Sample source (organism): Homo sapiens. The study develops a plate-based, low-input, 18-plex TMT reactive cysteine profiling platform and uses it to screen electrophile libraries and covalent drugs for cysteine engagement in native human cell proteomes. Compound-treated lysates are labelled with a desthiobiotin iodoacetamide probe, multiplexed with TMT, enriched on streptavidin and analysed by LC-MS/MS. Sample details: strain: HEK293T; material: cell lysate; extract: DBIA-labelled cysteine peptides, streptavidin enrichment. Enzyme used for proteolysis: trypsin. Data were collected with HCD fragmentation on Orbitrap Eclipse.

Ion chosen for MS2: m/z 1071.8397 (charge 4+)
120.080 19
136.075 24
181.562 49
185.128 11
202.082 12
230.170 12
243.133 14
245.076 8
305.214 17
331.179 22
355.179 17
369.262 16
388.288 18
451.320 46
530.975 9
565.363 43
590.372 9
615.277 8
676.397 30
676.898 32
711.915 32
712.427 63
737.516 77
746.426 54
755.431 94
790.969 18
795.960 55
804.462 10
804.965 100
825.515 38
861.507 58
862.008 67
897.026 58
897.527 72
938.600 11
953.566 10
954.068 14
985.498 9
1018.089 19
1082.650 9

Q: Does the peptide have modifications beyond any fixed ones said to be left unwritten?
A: Yes, the following: a TMTpro tag on the N-terminus, a TMTpro tag on K1 and a TMTpro tag on K31.

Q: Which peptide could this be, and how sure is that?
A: [TMTpro]-K[TMTpro]PPTFGDASVIALELLNSGYEFDEGSIIFNK[TMTpro]
Estimated confidence: almost certain
Other contenders: -

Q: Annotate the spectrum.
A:
* 120.080 = immonium F
* 136.075 = immonium Y
* 185.128 = internal IA
* 202.082 = internal NS
* 243.133 = internal LE
* 245.076 = internal DE
* 305.214 = tag ion
* 369.262 = b1^2+
* 451.320 = y1
* 565.363 = y2
* 590.372 = b5^2+
* 615.277 = internal PPTFGD
* 676.397 = b7^2+
* 676.898 = b7^2+ M+1
* 711.915 = b8^2+
* 712.427 = y3
* 737.516 = b1
* 746.426 = b9-H2O^2+
* 755.431 = b9^2+
* 795.960 = b10-H2O^2+
* 804.965 = b10^2+
* 825.515 = y4
* 861.507 = b11^2+
* 862.008 = b11^2+ M+1
* 897.026 = b12^2+
* 897.527 = b12^2+ M+1
* 938.600 = y5
* 953.566 = b13^2+
* 954.068 = b13^2+ M+1
* 1018.089 = b14^2+
* 1082.650 = y7

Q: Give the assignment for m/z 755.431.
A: Peak m/z 755.431 -> b9^2+: the first 9 residues (KPPTFGDAS), charge 2+.

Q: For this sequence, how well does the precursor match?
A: m/z (calc) = 1071.8370; error = +2.6 ppm.